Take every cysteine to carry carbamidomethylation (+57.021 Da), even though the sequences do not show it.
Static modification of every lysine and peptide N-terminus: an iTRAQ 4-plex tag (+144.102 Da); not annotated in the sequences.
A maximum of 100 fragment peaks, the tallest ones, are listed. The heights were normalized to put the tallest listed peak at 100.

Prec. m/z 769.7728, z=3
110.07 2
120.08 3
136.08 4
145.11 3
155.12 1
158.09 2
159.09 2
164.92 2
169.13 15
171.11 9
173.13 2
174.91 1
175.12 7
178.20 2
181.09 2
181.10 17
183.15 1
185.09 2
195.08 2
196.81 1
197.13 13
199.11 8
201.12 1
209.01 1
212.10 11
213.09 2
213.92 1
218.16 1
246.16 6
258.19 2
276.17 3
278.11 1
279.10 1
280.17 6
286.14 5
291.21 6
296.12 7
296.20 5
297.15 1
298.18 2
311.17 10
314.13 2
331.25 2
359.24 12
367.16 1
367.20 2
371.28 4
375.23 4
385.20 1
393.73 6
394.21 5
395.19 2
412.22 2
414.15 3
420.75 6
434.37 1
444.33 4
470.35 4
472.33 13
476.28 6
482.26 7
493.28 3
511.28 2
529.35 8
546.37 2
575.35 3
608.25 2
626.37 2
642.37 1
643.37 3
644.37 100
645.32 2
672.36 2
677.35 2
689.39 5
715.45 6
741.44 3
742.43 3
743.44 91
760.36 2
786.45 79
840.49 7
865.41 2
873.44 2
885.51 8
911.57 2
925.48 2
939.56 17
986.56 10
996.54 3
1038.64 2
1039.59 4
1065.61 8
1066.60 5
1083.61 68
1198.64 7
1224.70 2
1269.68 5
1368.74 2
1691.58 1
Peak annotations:
y1 175.12
y2 276.17
y3 375.23
y4 476.28
y5 575.35
y6 689.39
y7 786.45
y7^2+ 393.73
y8 885.51
y9 986.56
y10 1083.61
y11 1198.64
y12 1269.68
y13 1368.74
b1 246.16
b2 359.24
b3 472.33
b4 529.35
b5 644.37
b6 743.44
b7 840.49
b8 939.56
b9 1038.64
b11 1224.70
y1-NH3 158.09
y6-NH3 672.36
y10-H2O 1065.61
y10-NH3 1066.60
b5-H2O 626.37
a1 218.16
a2 331.25
a3 444.33
a6 715.45
a8 911.57
internal VP-CO 169.13
internal LG 171.11
internal TV-CO 173.13
internal PT-H2O 181.10
internal DP-CO 185.09
internal VP 197.13
internal PT 199.11
internal TV 201.12
internal PN 212.10
internal DP 213.09
internal PTV-H2O 280.17
internal LGD 286.14
internal DPT-H2O 296.12
internal VPV 296.20
internal PTV 298.18
internal VPN 311.17
internal DPT 314.13
internal TVPN 412.22
internal PVVAD 482.26
internal PNVTV 511.28
intact tag 145.11
Possible identities:
- TLLGDVPVVADPTVPNVTVTR, 99%
Chemical formula: C100[13C]3H175N26[15N]O32; Calculated monoisotopic mass: 2306.2967 Da; Error: -0.1 ppm; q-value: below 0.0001; Source protein: Rho GDP-dissociation inhibitor 2 (Arhgdib, Q61599); Species: Mus musculus; Precursor neutral mass: 2306.297 Da; Stretches of unproven order: none

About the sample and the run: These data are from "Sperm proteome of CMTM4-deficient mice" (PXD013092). Organism(s): Mus musculus. The sample: material: sperm; itraq mix: Cmtm4 knockout and wild type. The digest was prepared with trypsin. What were the spectra measured on? Q Exactive.